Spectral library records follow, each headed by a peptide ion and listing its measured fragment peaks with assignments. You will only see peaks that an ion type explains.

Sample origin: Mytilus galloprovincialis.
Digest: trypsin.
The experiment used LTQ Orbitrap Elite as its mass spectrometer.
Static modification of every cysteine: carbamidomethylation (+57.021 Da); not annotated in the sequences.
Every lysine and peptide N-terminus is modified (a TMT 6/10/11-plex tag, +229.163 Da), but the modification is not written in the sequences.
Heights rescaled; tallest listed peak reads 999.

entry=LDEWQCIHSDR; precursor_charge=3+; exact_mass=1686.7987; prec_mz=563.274
# Peak m/z;Intensity;ion
110.071;790;imm(H)
133.043;182;imm(C(cam))
158.092;112;y_1-NH3+
175.118;398;y_1+
230.169;520;tag ion
458.281;573;b_2+
514.235;458;y_4+
559.328;281;a_3+
587.322;999;b_3+
745.409;318;a_4+
773.397;262;b_4+
787.350;253;y_6+
901.466;251;b_5+
$$$$
Estimated probability: 99%